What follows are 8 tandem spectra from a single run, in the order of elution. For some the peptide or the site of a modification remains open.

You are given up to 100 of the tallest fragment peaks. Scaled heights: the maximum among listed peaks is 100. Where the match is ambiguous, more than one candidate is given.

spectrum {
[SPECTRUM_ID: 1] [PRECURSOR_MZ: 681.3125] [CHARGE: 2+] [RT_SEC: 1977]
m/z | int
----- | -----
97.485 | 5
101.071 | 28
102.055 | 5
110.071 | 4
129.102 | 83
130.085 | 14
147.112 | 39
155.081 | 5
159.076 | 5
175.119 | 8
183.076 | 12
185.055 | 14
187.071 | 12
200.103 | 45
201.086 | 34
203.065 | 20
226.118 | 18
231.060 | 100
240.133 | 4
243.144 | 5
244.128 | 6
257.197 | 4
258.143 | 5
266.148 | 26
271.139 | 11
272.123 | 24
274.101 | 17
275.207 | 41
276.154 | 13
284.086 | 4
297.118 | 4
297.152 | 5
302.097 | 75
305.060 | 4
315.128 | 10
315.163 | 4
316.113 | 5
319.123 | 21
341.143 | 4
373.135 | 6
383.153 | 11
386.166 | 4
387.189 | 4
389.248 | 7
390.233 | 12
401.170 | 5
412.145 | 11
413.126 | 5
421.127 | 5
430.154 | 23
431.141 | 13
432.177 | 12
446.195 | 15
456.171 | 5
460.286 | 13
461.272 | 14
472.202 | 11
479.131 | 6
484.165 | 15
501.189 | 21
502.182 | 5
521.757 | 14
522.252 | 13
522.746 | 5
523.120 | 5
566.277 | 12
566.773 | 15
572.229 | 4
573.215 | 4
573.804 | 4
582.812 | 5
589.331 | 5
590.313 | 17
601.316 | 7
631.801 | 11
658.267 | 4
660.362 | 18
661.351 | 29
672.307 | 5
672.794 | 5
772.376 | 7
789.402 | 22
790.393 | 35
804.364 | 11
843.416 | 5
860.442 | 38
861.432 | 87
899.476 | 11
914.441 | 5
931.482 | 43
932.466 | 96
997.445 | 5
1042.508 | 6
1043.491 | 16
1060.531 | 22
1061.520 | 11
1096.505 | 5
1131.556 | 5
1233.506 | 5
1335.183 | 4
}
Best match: DDAQAAEAEAN(deam)KK
Estimated confidence: secure
Also possible: none found
Calculated mass: 1360.6107 Da | Intensity explained: 68%
Peaks accounted for: 147.112 -> y1 +K, 275.207 -> y2 +K, 390.233 -> y3 +N(deam), 461.272 -> y4 +A, 590.313 -> y5 +E, 661.351 -> y6 +A, 790.393 -> y7 +E, 861.432 -> y8 +A, 932.466 -> y9 +A, 1060.531 -> y10 +Q, 1131.556 -> y11 +A, 566.277 -> y11 2+, 231.060 -> b2 +DD, 302.097 -> b3 +A, 430.154 -> b4 +Q, 501.189 -> b5 +A, 572.229 -> b6 +A, 129.102 -> y1-H2O, 130.085 -> y1-NH3, 257.197 -> y2-H2O, 772.376 -> y7-H2O, 387.189 -> y7-NH3 2+, 843.416 -> y8-H2O, 1042.508 -> y10-H2O, 1043.491 -> y10-NH3, 521.757 -> y10-H2O 2+, 522.252 -> y10-NH3 2+, 284.086 -> b3-H2O, 412.145 -> b4-H2O, 413.126 -> b4-NH3, 484.165 -> b5-NH3, 203.065 -> a2, 274.101 -> a3, 672.307 -> precursor-H2O 2+, 672.794 -> precursor-NH3 2+, 159.076 -> int. DA-CO, 183.076 -> int. AE-H2O, 187.071 -> int. DA, 200.103 -> int. AQ, 201.086 -> int. AE, 244.128 -> int. N(deam)K, 271.139 -> int. AQA, 272.123 -> int. AAE, 315.128 -> int. DAQ, 315.163 -> int. AN(deam)K, 316.113 -> int. EAN(deam), 386.166 -> int. DAQA, 101.071 -> Q immonium, 102.055 -> E immonium

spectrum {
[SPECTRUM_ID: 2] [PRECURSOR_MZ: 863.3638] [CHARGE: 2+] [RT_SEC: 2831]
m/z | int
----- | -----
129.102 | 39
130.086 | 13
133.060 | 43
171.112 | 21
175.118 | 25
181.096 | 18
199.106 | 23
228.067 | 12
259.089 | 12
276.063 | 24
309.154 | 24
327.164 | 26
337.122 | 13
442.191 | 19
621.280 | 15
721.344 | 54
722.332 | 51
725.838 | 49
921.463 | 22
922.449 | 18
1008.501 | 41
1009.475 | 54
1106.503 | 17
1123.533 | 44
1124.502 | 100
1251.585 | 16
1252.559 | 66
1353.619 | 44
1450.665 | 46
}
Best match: DC(cam)PTQDSSITTQ(deam)TDR
Estimated confidence: probable
Also possible: none found
Calculated mass: 1724.7159 Da | Intensity explained: 67%
Peaks accounted for: 175.118 -> y1 +R, 621.280 -> y5, 722.332 -> y6 +T, 922.449 -> y8 +SI, 1009.475 -> y9 +S, 1124.502 -> y10 +D, 1252.559 -> y11 +Q, 1353.619 -> y12 +T, 1450.665 -> y13 +P, 725.838 -> y13 2+, 276.063 -> b2 +DC(cam), 1106.503 -> y10-H2O, 171.112 -> int. PT-CO, 181.096 -> int. PT-H2O, 199.106 -> int. PT, 309.154 -> int. PTQ-H2O, 327.164 -> int. PTQ, 442.191 -> int. PTQD

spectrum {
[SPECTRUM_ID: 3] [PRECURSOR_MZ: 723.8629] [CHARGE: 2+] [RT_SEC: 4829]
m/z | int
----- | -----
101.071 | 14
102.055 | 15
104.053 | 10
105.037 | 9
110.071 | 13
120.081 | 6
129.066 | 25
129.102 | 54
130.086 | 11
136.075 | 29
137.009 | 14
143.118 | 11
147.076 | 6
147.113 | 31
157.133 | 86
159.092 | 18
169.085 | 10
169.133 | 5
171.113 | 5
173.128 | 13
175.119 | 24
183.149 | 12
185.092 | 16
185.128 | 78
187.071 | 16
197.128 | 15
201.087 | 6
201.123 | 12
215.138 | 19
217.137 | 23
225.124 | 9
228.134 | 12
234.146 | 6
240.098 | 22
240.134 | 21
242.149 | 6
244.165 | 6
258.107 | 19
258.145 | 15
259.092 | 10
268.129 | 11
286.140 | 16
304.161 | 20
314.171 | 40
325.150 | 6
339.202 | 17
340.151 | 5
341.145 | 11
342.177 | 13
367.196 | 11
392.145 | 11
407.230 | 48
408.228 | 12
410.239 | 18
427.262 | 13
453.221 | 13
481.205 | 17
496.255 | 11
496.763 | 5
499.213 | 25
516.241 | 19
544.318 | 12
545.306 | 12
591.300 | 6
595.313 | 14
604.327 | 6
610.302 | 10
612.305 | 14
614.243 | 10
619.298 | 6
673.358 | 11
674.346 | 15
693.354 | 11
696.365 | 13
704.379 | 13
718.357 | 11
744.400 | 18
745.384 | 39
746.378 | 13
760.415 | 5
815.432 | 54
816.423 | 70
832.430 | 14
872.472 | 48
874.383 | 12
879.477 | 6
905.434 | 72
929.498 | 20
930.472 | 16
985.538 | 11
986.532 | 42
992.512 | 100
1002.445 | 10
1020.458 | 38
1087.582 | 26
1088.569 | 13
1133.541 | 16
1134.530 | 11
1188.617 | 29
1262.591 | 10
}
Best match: AIEIN(deam)PDSAQPYK
Estimated confidence: secure
Also possible: none found
Calculated mass: 1445.7038 Da | Intensity explained: 31%
Peaks accounted for: 147.113 -> y1 +K, 407.230 -> y3 +PY, 693.354 -> y6 +SAQ, 905.434 -> y8 +PD, 453.221 -> y8 2+, 1020.458 -> y9 +N(deam), 1133.541 -> y10 +I, 1262.591 -> y11 +E, 185.128 -> b2 +AI, 314.171 -> b3 +E, 129.102 -> y1-H2O, 130.086 -> y1-NH3, 1002.445 -> y9-H2O, 157.133 -> a2, 499.213 -> int. PDSAQ, 101.071 -> Q immonium, 102.055 -> E immonium, 136.075 -> Y immonium

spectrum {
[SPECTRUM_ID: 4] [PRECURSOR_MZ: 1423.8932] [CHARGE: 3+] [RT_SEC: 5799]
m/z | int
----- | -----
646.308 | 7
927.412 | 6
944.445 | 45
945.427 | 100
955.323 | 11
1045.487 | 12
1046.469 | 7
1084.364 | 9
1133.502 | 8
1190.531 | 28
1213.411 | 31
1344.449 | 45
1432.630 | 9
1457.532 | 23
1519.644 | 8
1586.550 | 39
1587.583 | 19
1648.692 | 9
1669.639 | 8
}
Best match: DLHDDDEDEEMLETADGESMNTEESNQGSTPSDQQQN(deam)K
Estimated confidence: outside chance
Also possible: DLHDDDEDEEMLETADGESMNTEESNQGSTPSDQQQ(deam)NK - outside chance; DLHDDDEDEEMLETADGESMNTEESNQGSTPSDQ(deam)QQNK - outside chance; DLHDDDEDEEMLETADGESMNTEESNQGSTPSDQQ(deam)QNK - outside chance
Peaks accounted for for the leading candidate: 646.308 -> y5, 945.427 -> y8 +PSD, 1046.469 -> y9 +T, 1133.502 -> y10 +S, 1190.531 -> y11 +G, 1432.630 -> y13 +NQ, 1519.644 -> y14 +S, 1648.692 -> y15 +E, 955.323 -> b8, 1084.364 -> b9 +E, 1213.411 -> b10 +E, 1344.449 -> b11 +M, 1457.532 -> b12 +L, 1586.550 -> b13 +E, 927.412 -> y8-H2O, 1669.639 -> b14-H2O

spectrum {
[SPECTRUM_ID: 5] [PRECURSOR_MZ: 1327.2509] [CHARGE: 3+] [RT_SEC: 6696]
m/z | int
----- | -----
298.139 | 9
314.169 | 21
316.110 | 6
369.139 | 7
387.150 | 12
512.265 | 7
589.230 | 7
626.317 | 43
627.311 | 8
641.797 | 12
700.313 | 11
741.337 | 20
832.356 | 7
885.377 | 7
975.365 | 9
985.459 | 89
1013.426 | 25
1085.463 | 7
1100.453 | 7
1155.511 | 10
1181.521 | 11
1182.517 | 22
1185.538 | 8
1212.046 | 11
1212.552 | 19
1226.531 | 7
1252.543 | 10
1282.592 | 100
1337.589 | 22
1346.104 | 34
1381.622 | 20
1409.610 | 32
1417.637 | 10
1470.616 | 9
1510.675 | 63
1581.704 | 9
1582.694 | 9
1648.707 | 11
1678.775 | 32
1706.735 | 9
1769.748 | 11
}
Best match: LEAEGEAMEDAAAPGDDRGGTQEPAPMPAEPFDNTTYK at M+1
Estimated confidence: probable
Also possible: none found
Calculated mass: 3977.7208 Da | Intensity explained: 70%
Peaks accounted for: 512.265 -> y4, 626.317 -> y5 +N, 741.337 -> y6 +D, 985.459 -> y8 +PF, 1185.538 -> y10 +AE, 1282.592 -> y11 +P, 641.797 -> y11 2+, 1510.675 -> y13 +PM, 1581.704 -> y14 +A, 1678.775 -> y15 +P, 1346.104 -> y25 2+, 1381.622 -> y26 2+ +A, 314.169 -> b3 +LEA, 700.313 -> b7, 1337.589 -> y25-NH3 2+, 1013.426 -> b21-H2O 2+, 298.139 -> int. EPA, 316.110 -> int. EGE, 387.150 -> int. EAEG, 1582.694 -> y14 M+1

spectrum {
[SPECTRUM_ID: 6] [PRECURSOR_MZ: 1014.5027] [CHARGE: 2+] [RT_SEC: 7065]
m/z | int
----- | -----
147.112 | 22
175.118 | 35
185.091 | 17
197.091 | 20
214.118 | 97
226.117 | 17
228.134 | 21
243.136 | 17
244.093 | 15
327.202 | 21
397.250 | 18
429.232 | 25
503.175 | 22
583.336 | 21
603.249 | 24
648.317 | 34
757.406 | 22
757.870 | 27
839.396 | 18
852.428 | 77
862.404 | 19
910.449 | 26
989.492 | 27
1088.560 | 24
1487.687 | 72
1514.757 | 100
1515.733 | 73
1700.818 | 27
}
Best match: VNIDAPDVDVHGPDWHLK at M+1
Estimated confidence: secure
Also possible: none found
Calculated mass: 2025.9908 Da | Intensity explained: 43%
Peaks accounted for: 147.112 -> y1 +K, 397.250 -> y3 +HL, 583.336 -> y4 +W, 852.428 -> y7 +GPD, 989.492 -> y8 +H, 1088.560 -> y9 +V, 757.870 -> y13 2+, 1700.818 -> y15 +DA, 214.118 -> b2 +VN, 327.202 -> b3 +I, 197.091 -> b2-NH3, 228.134 -> int. NI

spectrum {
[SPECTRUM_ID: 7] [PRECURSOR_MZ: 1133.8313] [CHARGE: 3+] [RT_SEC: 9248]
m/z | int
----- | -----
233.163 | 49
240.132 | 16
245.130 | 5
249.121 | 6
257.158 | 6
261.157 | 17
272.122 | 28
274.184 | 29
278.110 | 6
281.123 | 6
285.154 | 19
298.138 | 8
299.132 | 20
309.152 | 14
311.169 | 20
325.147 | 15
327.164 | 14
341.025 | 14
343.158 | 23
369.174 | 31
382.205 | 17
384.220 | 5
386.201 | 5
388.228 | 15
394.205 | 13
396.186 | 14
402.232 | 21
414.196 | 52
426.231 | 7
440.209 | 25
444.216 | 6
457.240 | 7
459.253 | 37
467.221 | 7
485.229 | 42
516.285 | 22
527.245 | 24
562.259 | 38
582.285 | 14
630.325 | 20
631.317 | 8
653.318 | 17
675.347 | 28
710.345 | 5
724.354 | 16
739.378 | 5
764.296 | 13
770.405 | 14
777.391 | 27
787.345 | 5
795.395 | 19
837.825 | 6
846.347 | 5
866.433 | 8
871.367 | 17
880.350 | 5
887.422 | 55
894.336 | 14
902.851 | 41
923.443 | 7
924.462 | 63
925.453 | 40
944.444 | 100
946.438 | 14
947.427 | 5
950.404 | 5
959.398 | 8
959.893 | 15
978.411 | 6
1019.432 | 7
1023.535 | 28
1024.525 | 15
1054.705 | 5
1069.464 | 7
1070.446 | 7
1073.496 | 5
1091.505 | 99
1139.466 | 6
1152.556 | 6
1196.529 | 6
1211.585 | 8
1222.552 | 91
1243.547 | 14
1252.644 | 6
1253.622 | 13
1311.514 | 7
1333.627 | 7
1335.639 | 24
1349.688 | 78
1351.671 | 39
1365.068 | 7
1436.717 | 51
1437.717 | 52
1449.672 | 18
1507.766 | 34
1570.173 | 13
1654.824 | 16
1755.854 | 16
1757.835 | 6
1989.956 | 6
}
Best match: LFPNSLDQTDMHGDSEYNIMFGPDICGPGTK
Estimated confidence: probable
Also possible: none found
Calculated mass: 3398.4894 Da | Intensity explained: 33%
Peaks accounted for: 402.232 -> y4, 459.253 -> y5 +G, 562.259 -> y6 +C, 675.347 -> y7 +I, 887.422 -> y9 +PD, 444.216 -> y9 2+, 944.444 -> y10 +G, 1091.505 -> y11 +F, 1222.552 -> y12 +M, 1335.639 -> y13 +I, 1449.672 -> y14 +N, 1069.464 -> y20 2+, 1570.173 -> y29 2+, 261.157 -> b2 +LF, 384.220 -> y4-H2O, 1073.496 -> y11-H2O, 233.163 -> a2, 281.123 -> int. PNS-H2O, 299.132 -> int. PNS, 527.245 -> int. PNSLD

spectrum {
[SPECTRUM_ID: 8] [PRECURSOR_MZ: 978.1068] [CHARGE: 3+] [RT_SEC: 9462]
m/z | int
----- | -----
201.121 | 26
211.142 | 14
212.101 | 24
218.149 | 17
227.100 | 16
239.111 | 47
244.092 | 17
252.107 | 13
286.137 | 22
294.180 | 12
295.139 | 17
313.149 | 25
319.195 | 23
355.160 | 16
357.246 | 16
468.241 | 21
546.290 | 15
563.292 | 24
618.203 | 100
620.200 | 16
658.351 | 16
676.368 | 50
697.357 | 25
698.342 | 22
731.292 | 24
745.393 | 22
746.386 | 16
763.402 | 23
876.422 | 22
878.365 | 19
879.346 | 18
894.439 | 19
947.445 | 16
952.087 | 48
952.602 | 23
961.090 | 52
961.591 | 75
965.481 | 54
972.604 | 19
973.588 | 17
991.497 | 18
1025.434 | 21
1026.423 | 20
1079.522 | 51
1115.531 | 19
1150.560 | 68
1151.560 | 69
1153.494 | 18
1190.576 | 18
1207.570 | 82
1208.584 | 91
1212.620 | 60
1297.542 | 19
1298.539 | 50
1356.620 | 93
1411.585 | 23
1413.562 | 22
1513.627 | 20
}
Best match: HTGPGLLSMANSGPNTNGSQFFLT(ph)C(cam)DK at M+1
Estimated confidence: uncertain
Also possible: HTGPGLLSMANSGPNTNGS(ph)QFFLTC(cam)DK at M+1 - outside chance; HTGPGLLSMANS(ph)GPNTNGSQFFLTC(cam)DK at M+1 - outside chance; HTGPGLLSMANSGPNT(ph)NGSQFFLTC(cam)DK at M+1 - outside chance
Peaks accounted for for the leading candidate: 239.111 -> b2 +HT, 563.292 -> b6, 676.368 -> b7 +L, 763.402 -> b8 +S, 894.439 -> b9 +M, 965.481 -> b10 +A, 1079.522 -> b11 +N, 658.351 -> b7-H2O, 745.393 -> b8-H2O, 876.422 -> b9-H2O

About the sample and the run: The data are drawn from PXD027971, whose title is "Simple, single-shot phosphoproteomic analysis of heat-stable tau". The study's record names Macaca mulatta and Rattus norvegicus. Experimental condition: material: dorsolateral prefrontal cortex; time: 15.5 years of age; age group: young; extract: heat-stable fraction, total lysate (unenriched). The protease used was trypsin. Recorded on Q Exactive.